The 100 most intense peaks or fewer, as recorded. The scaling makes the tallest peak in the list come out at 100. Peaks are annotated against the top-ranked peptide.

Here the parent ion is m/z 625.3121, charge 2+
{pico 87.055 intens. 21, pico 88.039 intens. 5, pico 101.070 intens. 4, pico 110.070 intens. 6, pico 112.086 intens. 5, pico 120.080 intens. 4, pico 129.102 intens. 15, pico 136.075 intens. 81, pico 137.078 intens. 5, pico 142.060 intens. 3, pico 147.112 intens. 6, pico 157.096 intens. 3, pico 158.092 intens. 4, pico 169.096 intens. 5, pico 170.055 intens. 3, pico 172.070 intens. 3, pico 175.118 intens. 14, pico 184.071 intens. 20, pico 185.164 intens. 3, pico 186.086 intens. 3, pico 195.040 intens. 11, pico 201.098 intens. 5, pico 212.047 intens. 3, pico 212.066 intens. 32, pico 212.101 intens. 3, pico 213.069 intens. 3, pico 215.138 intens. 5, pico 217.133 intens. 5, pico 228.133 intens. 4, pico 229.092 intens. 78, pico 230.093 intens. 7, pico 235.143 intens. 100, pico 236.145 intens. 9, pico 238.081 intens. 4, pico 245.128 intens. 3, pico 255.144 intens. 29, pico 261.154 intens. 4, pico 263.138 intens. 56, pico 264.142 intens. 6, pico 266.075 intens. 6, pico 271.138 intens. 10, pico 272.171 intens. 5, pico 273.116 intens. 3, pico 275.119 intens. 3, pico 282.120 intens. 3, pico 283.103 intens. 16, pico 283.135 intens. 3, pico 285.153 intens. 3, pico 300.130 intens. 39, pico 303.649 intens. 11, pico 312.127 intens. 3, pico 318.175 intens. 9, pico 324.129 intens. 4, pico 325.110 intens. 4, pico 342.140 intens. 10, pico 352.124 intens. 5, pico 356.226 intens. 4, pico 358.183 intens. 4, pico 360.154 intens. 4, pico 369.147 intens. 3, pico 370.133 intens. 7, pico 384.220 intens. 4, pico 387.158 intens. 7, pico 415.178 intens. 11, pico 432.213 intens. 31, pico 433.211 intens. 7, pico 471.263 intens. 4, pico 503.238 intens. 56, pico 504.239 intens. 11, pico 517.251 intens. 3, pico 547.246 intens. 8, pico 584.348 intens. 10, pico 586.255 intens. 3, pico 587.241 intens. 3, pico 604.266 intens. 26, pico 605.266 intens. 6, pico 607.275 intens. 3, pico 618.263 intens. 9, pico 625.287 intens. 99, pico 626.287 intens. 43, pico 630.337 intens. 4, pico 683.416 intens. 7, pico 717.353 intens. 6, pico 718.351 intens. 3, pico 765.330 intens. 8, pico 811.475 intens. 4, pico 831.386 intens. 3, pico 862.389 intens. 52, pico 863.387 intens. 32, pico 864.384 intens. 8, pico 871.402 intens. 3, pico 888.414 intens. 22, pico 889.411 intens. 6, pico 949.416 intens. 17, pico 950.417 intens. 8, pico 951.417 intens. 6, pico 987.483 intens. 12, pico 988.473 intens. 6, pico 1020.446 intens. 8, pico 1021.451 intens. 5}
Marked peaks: 235.14 (a2); 136.08 (immonium Y); 263.14 (b2); 432.21 (y4); 604.27 (y6); 888.41 (y9); 87.06 (immonium N); 129.10 (y1-H2O); 987.48 (y10); 271.14 (VGN internal); 236.15 (a2 isotope); 318.18 (y3); 547.25 (y5); 717.35 (y7); 605.27 (y6 isotope); 889.41 (y9 isotope); 147.11 (y1); 264.14 (b2 isotope); 137.08 (immonium Y isotope); 384.22 (VGNL internal); 261.15 (y2); 587.24 (y6-NH3); 285.15 (GNL internal); 245.13 (b2-H2O); 831.39 (y8); 718.35 (y7 isotope)
Ranked matches:
1) VYVGNLGN(+0.98)NGNK (prob. 75%)
2) VYVGNLGNN(+0.98)GNK (prob. 25%)
Source protein: Serine/arginine-rich splicing factor 3 (SRSF3, P84103); Measured neutral mass: 1248.610 Da

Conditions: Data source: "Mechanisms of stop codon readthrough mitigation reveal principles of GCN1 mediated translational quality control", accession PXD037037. Species in the dataset: Caenorhabditis elegans and Homo sapiens. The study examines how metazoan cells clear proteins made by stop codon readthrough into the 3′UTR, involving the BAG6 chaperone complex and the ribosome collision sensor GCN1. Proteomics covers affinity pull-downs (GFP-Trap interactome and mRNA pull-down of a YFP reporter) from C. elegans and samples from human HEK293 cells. Peptides were generated by digestion with trypsin. Peptides were fragmented with HCD and the spectra were recorded on Q Exactive HF.